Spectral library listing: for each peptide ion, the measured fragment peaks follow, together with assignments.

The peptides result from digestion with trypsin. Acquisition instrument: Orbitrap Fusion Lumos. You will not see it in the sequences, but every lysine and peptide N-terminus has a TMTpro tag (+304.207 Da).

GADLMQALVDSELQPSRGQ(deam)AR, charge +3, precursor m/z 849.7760
```
175.118 | 120 = y1
226.815 | 580
226.831 | 241
230.169 | 118
246.155 | 386 = y2
300.728 | 47
305.214 | 81 = whole tag
331.197 | 39
343.545 | 48
358.770 | 54
386.705 | 78 = y7^2+
396.715 | 191
432.217 | 70 = y4
451.316 | 78
460.743 | 136
496.261 | 284
507.278 | 140 = y9^2+
512.715 | 47
539.318 | 48
548.297 | 236 = b3
548.373 | 61
552.802 | 57
556.387 | 46
602.340 | 70
615.314 | 636 = y11^2+
631.484 | 48
661.381 | 341 = b4
745.477 | 92
755.374 | 267 = y7-NH3
772.405 | 99 = y7
792.424 | 237 = b5
843.768 | 95 = parent-H2O^3+
844.105 | 185 = parent-NH3^3+
920.484 | 124 = b6
943.970 | 88 = y17^2+
991.514 | 128 = b7
1000.510 | 274 = y18^2+
1001.015 | 534 = y18^2+ iso1
1013.544 | 69 = y9
1022.302 | 51
1058.565 | 99 = b17^2+
1151.583 | 171 = b19^2+
1152.083 | 317 = b19^2+ iso1
1187.089 | 316 = b20^2+
1195.596 | 999
1209.595 | 88
1210.615 | 58
1211.098 | 94
1212.598 | 102 = y11-NH3
1229.624 | 258 = y11
1318.704 | 76 = b10
1319.701 | 87 = b10 iso1
1327.618 | 102 = y12-NH3
1328.639 | 74
1352.106 | 53
1426.691 | 101 = y13-NH3
1543.740 | 72
1544.753 | 92
1602.130 | 55
2195.346 | 63
```
Assignment confidence: very strong

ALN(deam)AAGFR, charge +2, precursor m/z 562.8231
```
175.118 | 114 = y1
205.096 | 13 = int. GF
226.813 | 58
226.828 | 98
230.169 | 54
232.177 | 10
305.160 | 52 = y2-NH3
305.215 | 32 = whole tag
319.175 | 24
322.186 | 31 = y2
348.257 | 30 = a1
362.182 | 49 = y3-NH3
376.251 | 119 = b1
379.208 | 18 = y3
388.288 | 18
392.192 | 14
409.219 | 11
433.218 | 39 = y4-NH3
434.257 | 15
447.289 | 35
450.243 | 35 = y4
451.320 | 55
456.766 | 24
489.336 | 57 = b2
490.794 | 13
491.296 | 93
504.255 | 30 = y5-NH3
513.289 | 25
521.282 | 999 = y5
560.371 | 50
583.338 | 31
590.303 | 43
601.274 | 14
604.363 | 201 = b3
618.297 | 25
619.285 | 33 = y6-NH3
636.309 | 233 = y6
659.442 | 20
675.398 | 90 = b4
688.376 | 28
689.361 | 21
706.387 | 519
746.434 | 36 = b5
749.397 | 47 = y7
763.421 | 42
765.419 | 49
766.428 | 102
774.468 | 36
803.458 | 69 = b6
804.382 | 12
820.441 | 26
824.462 | 34
826.468 | 57
895.475 | 43
947.482 | 29
951.504 | 31
952.496 | 80
963.500 | 166
965.500 | 196
967.512 | 152
969.519 | 539
```
Assignment confidence: very strong

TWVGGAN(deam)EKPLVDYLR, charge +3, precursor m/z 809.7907
```
208.585 | 38
226.809 | 77
226.822 | 999
230.170 | 93
243.179 | 40
305.215 | 93 = whole tag
314.780 | 46
372.312 | 38
390.036 | 35
406.262 | 142 = b1
418.299 | 64
451.265 | 327 = y3
451.318 | 84
509.306 | 46
592.340 | 95 = b2
599.323 | 88
615.320 | 233
644.302 | 45
654.401 | 66 = y8^2+
691.409 | 111 = b3
718.925 | 277 = y9^2+
728.407 | 75
745.379 | 50
748.432 | 84 = b4
769.384 | 61
776.443 | 54 = y10^2+
776.934 | 122 = b9^2+
811.469 | 47
827.474 | 53
857.440 | 46
869.482 | 98
875.491 | 61 = y7
876.499 | 153 = b6
919.015 | 65
955.531 | 73
989.056 | 43 = b13^2+
991.513 | 170 = b7
997.496 | 45
1012.055 | 60
1013.493 | 42
1098.563 | 74
1133.611 | 110
1134.110 | 222
1155.971 | 57
1202.589 | 48
1276.717 | 72
1314.639 | 58
1463.765 | 60
1736.943 | 51 = y13
2105.080 | 46
2108.100 | 56
2114.098 | 60
2251.117 | 46
```
Assignment confidence: very strong

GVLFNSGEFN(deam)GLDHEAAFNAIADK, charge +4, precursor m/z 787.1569
```
120.081 | 221 = Imm-F
226.814 | 207
226.830 | 191
230.170 | 78
262.118 | 73 = int. FN
305.214 | 83 = whole tag
333.155 | 43 = int. AFN
361.232 | 64
372.139 | 47
388.291 | 53
389.151 | 53
418.252 | 45
451.320 | 547 = y1
452.764 | 103
461.304 | 248 = b2
461.769 | 58
481.772 | 55
566.347 | 657 = y2
574.388 | 439 = b3
636.382 | 130
637.384 | 999 = y3
693.459 | 44 = a4
694.315 | 50
704.900 | 149
721.455 | 303 = b4
744.423 | 45
750.469 | 198 = y4
765.370 | 103
770.424 | 62
828.905 | 43
834.454 | 58
835.497 | 177 = b5
896.941 | 45 = b14^2+
897.446 | 55 = b14^2+ iso1
922.539 | 57 = b6
947.467 | 53
956.420 | 67
961.468 | 197 = b15^2+
982.991 | 64
988.476 | 80 = b16-NH3^2+
996.986 | 325 = b16^2+
1026.460 | 47
1032.502 | 426 = b17^2+
1068.539 | 46
1070.458 | 59
1092.567 | 46
1097.533 | 58 = b18-NH3^2+
1106.037 | 165 = b18^2+
1108.591 | 131 = b8
1163.055 | 281 = b19^2+
1198.578 | 130 = b20^2+
1217.520 | 72
1255.667 | 57 = b9
1288.560 | 58
1319.579 | 39
1370.690 | 90 = b10
1371.711 | 42
1725.703 | 44
1898.942 | 43
2096.425 | 58
2340.793 | 54
2978.580 | 53
2982.345 | 121
3084.568 | 48
```
Assignment confidence: very strong